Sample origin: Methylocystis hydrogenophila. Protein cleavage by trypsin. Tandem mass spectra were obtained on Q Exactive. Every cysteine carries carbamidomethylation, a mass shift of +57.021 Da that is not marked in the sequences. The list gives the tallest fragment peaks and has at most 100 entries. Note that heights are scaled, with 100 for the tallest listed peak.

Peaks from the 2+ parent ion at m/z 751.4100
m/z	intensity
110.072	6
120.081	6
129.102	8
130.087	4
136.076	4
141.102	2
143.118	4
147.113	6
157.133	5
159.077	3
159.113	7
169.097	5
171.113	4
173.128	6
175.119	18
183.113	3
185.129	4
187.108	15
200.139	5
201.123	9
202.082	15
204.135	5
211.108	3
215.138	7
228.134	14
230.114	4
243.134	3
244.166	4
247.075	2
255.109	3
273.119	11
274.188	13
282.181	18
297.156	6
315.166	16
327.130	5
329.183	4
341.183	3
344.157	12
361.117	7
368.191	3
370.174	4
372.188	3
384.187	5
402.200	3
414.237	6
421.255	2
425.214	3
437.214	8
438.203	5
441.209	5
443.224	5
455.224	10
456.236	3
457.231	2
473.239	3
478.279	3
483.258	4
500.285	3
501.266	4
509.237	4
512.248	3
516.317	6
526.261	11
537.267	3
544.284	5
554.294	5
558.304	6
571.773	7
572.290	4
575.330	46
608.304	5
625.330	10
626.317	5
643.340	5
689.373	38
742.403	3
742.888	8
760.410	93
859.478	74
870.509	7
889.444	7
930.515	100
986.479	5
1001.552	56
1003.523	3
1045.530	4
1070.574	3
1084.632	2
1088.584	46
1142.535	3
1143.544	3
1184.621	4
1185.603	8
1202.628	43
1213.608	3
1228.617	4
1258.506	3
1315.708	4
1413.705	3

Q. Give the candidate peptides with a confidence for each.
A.
  VSINSAAVANPGFVR (99%)

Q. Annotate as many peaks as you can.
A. 930.515 [y9], 760.410 [y7], 859.478 [y8], 1001.552 [y10], 1088.584 [y11], 575.330 [y5], 1202.628 [y12], 689.373 [y6], 282.181 [b3-H2O], 175.119 [y1], 315.166 [internal-SIN], 187.108 [b2], 202.082 [internal-NS], 228.134 [internal-IN], 274.188 [y2], 344.157 [internal-NSAA], 273.119 [internal-NSA], 625.330 [b7-H2O], 201.123 [internal-SI], 1185.603 [y12-NH3], 159.113 [a2], 120.081 [imm F], 558.304 [y5-NH3], 173.128 [internal-SI-CO], 414.237 [b4], 297.156 [internal-SIN-H2O], 626.317 [b7-NH3], 200.139 [internal-IN-CO], 643.340 [b7], 169.097 [b2-H2O], 554.294 [b6-H2O], 1315.708 [y13], 483.258 [b5-H2O], 501.266 [b5], 329.183 [internal-SAAV], 143.118 [internal-AV-CO], 1184.621 [y12-H2O], 171.113 [internal-AV], 230.114 [internal-SAA], 742.403 [b8], 183.113 [internal-SI-H2O], 402.200 [internal-SINS], 159.077 [internal-SA], 478.279 [y4], 1070.574 [y11-H2O], 255.109 [internal-NSA-H2O], 421.255 [y3]

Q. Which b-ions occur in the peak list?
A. b2, b4, b5, b7 and b8.

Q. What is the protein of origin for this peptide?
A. Imidazole glycerol phosphate synthase subunit HisF (hisF, A0A3G8M6Y9, Methylocystis rosea), residues 100 to 114.

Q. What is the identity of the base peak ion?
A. The ion at m/z 930.515 is y9, corresponding to the last 9 residues (AVANPGFVR), charge 1+.

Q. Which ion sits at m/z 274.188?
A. The peak at m/z 274.188 belongs to y2, i.e. the last 2 residues (VR), charge 1+.